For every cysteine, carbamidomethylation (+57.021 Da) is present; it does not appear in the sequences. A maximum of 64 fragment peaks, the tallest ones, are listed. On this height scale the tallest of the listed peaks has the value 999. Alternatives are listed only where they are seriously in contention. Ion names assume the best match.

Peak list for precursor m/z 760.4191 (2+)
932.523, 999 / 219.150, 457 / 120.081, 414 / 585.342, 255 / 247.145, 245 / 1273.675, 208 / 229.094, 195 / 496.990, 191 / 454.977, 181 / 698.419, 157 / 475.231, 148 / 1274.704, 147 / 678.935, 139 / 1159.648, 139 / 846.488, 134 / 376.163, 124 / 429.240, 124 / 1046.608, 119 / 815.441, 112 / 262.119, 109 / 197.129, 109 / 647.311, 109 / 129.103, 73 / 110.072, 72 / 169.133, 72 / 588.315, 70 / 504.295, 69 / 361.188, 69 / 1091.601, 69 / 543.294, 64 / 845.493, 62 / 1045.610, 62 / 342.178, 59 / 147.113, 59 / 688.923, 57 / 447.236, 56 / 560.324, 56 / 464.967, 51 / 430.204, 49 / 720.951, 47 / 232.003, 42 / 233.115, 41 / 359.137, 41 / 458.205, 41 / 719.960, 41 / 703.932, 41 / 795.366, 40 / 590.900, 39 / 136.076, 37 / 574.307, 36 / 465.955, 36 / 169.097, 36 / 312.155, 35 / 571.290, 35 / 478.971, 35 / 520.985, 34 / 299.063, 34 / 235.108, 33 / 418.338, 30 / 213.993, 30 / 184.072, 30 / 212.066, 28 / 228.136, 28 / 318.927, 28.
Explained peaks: 932.523: y8; 219.150: a2; 120.081: imm(F); 585.342: y5; 247.145: b2; 1273.675: y11; 229.094: int NN; 698.419: y6; 475.231: b4; 1159.648: y10; 376.163: int FNN; 429.240: y4; 262.119: int FN; 197.129: int PV; 169.133: int PV-CO; 588.315: b5; 504.295: int SFLR; 361.188: b3; 1091.601: b9; 845.493: y7; 1045.610: y9; 342.178: int NNI; 447.236: a4; 560.324: a5; 233.115: y2; 458.205: b4-NH3; 312.155: int PVD; 571.290: b5-NH3; 235.108: int SF; 228.136: int NI
Peptide: VFNNISFLRPVDV - 0.99
PTMs: none
Elemental formula: C71H110N18O19
Theoretical neutral mass: 1518.8195 Da
Matched intensity: 67%
Protein: Serine/threonine-protein kinase TBK1 (TBK1, Q9UHD2)
Order not shown by the fragments: V1-F2, P10-V11, D12-V13

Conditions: The material is from Homo sapiens. Sample details: strain: HEK293T; material: cells; method: Q Exactive, data-dependent MS/MS. Fragmentation used: HCD.